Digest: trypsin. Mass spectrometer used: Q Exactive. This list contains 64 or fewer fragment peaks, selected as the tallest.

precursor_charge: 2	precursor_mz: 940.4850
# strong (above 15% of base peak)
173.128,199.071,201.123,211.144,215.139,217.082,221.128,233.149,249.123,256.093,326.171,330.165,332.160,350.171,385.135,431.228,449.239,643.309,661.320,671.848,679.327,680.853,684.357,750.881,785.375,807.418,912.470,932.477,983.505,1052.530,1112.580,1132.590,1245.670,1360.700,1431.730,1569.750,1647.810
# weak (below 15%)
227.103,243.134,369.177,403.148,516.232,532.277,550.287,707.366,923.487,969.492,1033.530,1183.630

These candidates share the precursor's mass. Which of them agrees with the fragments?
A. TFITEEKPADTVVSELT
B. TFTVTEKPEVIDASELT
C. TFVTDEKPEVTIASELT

Choose B, TFTVTEKPEVIDASELT. Matched b and y ions: 4 for A, 13 for B and 7 for C.

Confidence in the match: strong
Matched peaks: 173.128 -> internal TV-CO, 199.071 -> internal SE-H2O, 201.123 -> internal TV, 215.139 -> y2-H2O, 217.082 -> internal SE, 221.128 -> a2, 227.103 -> internal PE, 233.149 -> y2, 243.134 -> internal EL, 249.123 -> b2, 326.171 -> internal PEV, 330.165 -> internal VTE, 332.160 -> b3-H2O, 350.171 -> b3, 403.148 -> internal DASE, 431.228 -> b4-H2O, 449.239 -> b4, 532.277 -> b5-H2O, 550.287 -> b5, 661.320 -> b6-H2O, 671.848 -> b12-H2O++, 679.327 -> b6, 680.853 -> b12++, 707.366 -> b13-H2O++, 750.881 -> b14-H2O++, 807.418 -> b7, 1132.590 -> b10, 1183.630 -> y11-H2O, 1245.670 -> b11, 1360.700 -> b12, 1431.730 -> b13, 1647.810 -> b15